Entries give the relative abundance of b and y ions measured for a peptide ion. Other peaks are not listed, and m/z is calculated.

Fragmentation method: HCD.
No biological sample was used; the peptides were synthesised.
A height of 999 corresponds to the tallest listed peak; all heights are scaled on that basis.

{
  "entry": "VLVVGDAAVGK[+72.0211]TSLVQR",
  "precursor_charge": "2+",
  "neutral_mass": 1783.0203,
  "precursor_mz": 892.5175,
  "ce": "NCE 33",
  "Mz": [175.119, 213.160, 303.178, 312.228, 402.246, 411.297, 515.330, 530.311, 583.345, 602.362, 654.382, 703.410, 725.419, 824.488, 903.526, 960.547, 1059.616, 1130.653, 1201.690, 1316.717, 1373.738, 1472.807, 1571.875],
  "i": [301, 648, 115, 351, 81, 40, 51, 19, 25, 92, 28, 187, 73, 21, 139, 999, 516, 380, 303, 211, 669, 330, 74],
  "annotation": ["y1", "b2", "y2", "b3", "y3", "b4", "y4", "y9++", "b6", "y5", "b7", "y6", "b8", "b9", "y7", "y8", "y9", "y10", "y11", "y12", "y13", "y14", "y15"]
}

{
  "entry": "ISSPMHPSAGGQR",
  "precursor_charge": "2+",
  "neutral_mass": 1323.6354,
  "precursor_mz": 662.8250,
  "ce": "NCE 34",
  "Mz": [175.119, 336.675, 405.204, 488.258, 519.251, 562.767, 575.290, 606.283, 653.308, 672.342, 809.401, 940.442, 1037.495, 1124.527],
  "i": [69, 46, 124, 29, 124, 78, 45, 50, 48, 999, 159, 67, 104, 36],
  "annotation": ["y1", "y7++", "y8++", "y5", "y10++", "y11++", "y6", "y12++", "b6", "y7", "y8", "y9", "y10", "y11"]
}

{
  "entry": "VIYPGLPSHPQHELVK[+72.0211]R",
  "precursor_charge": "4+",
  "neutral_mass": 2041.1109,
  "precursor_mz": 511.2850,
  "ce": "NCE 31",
  "Mz": [175.119, 213.160, 375.235, 427.248, 467.253, 474.303, 482.766, 491.277, 504.948, 523.955, 530.297, 531.293, 539.804, 556.306, 556.635, 587.388, 608.333, 610.660, 623.340, 651.849, 700.376, 716.430, 728.373, 756.918, 785.428, 833.955, 834.449, 853.489, 981.548, 1078.600],
  "i": [747, 492, 104, 210, 235, 36, 86, 17, 145, 12, 36, 111, 315, 647, 634, 88, 157, 118, 45, 70, 999, 31, 60, 90, 499, 164, 88, 155, 81, 293],
  "annotation": ["y1", "b2", "y2", "y6++", "y11+++", "y3", "b9++", "y7++", "y12+++", "y13+++", "b5", "b10++", "y8++", "y14+++", "b15+++", "y4", "y9++", "y15+++", "b16+++", "y10++", "y11++", "y5", "b13++", "y12++", "y13++", "y14++", "b15++", "y6", "y7", "y8"]
}

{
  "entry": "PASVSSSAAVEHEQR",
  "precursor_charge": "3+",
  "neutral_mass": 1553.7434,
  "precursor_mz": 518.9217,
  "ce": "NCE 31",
  "Mz": [152.092, 169.097, 175.119, 256.129, 285.143, 303.178, 432.220, 434.717, 442.230, 470.236, 513.752, 557.268, 569.279, 600.784, 616.294, 626.794, 650.318, 687.331, 690.823, 693.834, 698.322, 729.353, 758.368, 797.390, 868.427, 939.464, 1026.496, 1113.528, 1200.560],
  "i": [36, 999, 968, 448, 360, 242, 97, 209, 13, 274, 120, 213, 284, 832, 26, 38, 210, 61, 51, 852, 735, 186, 30, 391, 280, 548, 128, 270, 90],
  "annotation": ["y2++", "b2", "y1", "b3", "y4++", "y2", "y3", "y7++", "b5", "y8++", "y9++", "y10++", "y4", "y11++", "b7", "b13++", "y12++", "b8", "b14++", "y13++", "y5", "y14++", "b9", "y6", "y7", "y8", "y9", "y10", "y11"]
}

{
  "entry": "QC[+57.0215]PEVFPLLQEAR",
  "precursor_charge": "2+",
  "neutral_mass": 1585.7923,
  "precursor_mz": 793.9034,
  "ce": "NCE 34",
  "Mz": [175.119, 246.156, 289.096, 375.199, 649.859, 826.478, 973.547, 1072.615, 1201.658, 1298.710],
  "i": [610, 88, 219, 69, 74, 663, 407, 162, 53, 999],
  "annotation": ["y1", "y2", "b2", "y3", "y11++", "y7", "y8", "y9", "y10", "y11"]
}

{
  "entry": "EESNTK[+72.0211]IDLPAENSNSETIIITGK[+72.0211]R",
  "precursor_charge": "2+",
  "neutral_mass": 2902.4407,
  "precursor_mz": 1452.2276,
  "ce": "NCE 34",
  "Mz": [175.119, 432.257, 533.304, 561.215, 646.388, 759.472, 973.604, 989.442, 1504.797, 1633.839, 1801.929],
  "i": [241, 318, 532, 151, 410, 349, 123, 116, 246, 124, 999],
  "annotation": ["y1", "y3", "y4", "b5", "y5", "y6", "y8", "b8", "y13", "y14", "y16"]
}

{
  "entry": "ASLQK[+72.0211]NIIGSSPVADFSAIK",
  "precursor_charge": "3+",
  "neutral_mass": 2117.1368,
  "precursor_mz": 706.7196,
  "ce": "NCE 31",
  "Mz": [147.113, 166.121, 260.197, 272.160, 331.234, 400.219, 414.235, 418.266, 470.777, 474.263, 499.287, 517.779, 565.334, 600.335, 646.348, 680.361, 684.380, 714.378, 751.398, 827.462, 850.467, 894.462, 940.546, 947.520, 980.541, 997.568, 1034.552, 1084.600, 1121.584, 1178.605, 1291.689],
  "i": [148, 13, 24, 152, 30, 287, 79, 54, 51, 376, 57, 16, 152, 48, 128, 83, 57, 249, 442, 447, 97, 27, 65, 999, 58, 35, 92, 12, 152, 385, 61],
  "annotation": ["y1", "y3++", "y2", "b3", "y3", "b4", "b7++", "y4", "b8++", "y9++", "b9++", "y10++", "y5", "b5", "y13++", "y6", "b13++", "b6", "y7", "b7", "y8", "b17++", "b8", "y9", "y18++", "b9", "y10", "b10", "y11", "y12", "y13"]
}

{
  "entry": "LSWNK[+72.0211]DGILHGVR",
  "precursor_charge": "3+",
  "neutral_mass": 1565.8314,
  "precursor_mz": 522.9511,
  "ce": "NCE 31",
  "Mz": [175.119, 201.123, 234.638, 274.187, 291.180, 331.209, 347.722, 376.232, 433.746, 468.268, 501.246, 533.804, 581.352, 590.825, 618.822, 683.865, 694.436, 701.362, 727.381, 751.457, 816.389, 866.484, 873.410, 986.494, 1066.600, 1180.643],
  "i": [855, 689, 281, 59, 167, 828, 29, 303, 250, 784, 98, 705, 801, 999, 24, 493, 63, 23, 222, 606, 8, 684, 51, 18, 246, 199],
  "annotation": ["y1", "b2", "y4++", "y2", "y5++", "y3", "y6++", "y7++", "y8++", "y4", "b4", "y9++", "y5", "y10++", "b10++", "y11++", "y6", "b5", "y12++", "y7", "b6", "y8", "b7", "b8", "y9", "y10"]
}

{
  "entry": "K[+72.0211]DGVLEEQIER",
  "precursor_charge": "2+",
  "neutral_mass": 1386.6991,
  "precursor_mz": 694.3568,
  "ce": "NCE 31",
  "Mz": [175.119, 304.162, 316.150, 373.172, 417.246, 422.208, 472.240, 545.304, 585.324, 674.347, 714.367, 803.389, 843.409, 916.473, 971.468, 1015.542, 1072.563, 1187.590],
  "i": [294, 131, 435, 505, 83, 17, 184, 184, 27, 323, 19, 567, 2, 999, 17, 119, 641, 369],
  "annotation": ["y1", "y2", "b2", "b3", "y3", "b7++", "b4", "y4", "b5", "y5", "b6", "y6", "b7", "y7", "b8", "y8", "y9", "y10"]
}

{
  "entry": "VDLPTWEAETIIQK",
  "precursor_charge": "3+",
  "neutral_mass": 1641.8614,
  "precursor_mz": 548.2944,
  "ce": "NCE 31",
  "Mz": [138.089, 147.113, 215.103, 251.173, 275.171, 328.187, 388.255, 401.737, 425.239, 466.258, 501.340, 526.287, 602.387, 658.348, 712.366, 731.430, 802.467, 841.409, 912.446, 931.509, 1041.489, 1117.589, 1142.536, 1218.636],
  "i": [49, 667, 490, 19, 893, 373, 999, 57, 24, 76, 550, 207, 541, 159, 222, 431, 825, 62, 128, 324, 69, 93, 12, 38],
  "annotation": ["y2++", "y1", "b2", "y4++", "y2", "b3", "y3", "y7++", "b4", "y8++", "y4", "b5", "y5", "y11++", "b6", "y6", "y7", "b7", "b8", "y8", "b9", "y9", "b10", "y10"]
}

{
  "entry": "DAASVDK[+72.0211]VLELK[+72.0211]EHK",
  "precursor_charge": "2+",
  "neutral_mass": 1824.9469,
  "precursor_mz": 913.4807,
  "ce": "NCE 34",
  "Mz": [147.113, 187.071, 258.108, 284.172, 345.140, 413.214, 444.209, 486.256, 559.236, 613.330, 634.366, 691.880, 726.414, 741.414, 759.352, 784.930, 820.449, 840.428, 855.457, 858.420, 968.541, 971.504, 1067.609, 1267.726, 1382.753, 1481.821, 1568.853, 1639.890],
  "i": [71, 582, 373, 307, 293, 169, 66, 15, 72, 333, 48, 79, 410, 12, 120, 85, 41, 56, 461, 47, 999, 28, 620, 323, 689, 183, 150, 25],
  "annotation": ["y1", "b2", "b3", "y2", "b4", "y3", "b5", "b9++", "b6", "y4", "y9++", "y10++", "y5", "y11++", "b7", "y12++", "y13++", "b14++", "y6", "b8", "y7", "b9", "y8", "y9", "y10", "y11", "y12", "y13"]
}

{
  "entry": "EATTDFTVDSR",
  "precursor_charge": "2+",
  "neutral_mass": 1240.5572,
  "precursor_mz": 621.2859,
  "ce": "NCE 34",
  "Mz": [175.119, 201.087, 262.151, 377.178, 476.246, 577.294, 724.362, 839.389, 940.437],
  "i": [999, 287, 504, 95, 102, 267, 245, 163, 83],
  "annotation": ["y1", "b2", "y2", "y3", "y4", "y5", "y6", "y7", "y8"]
}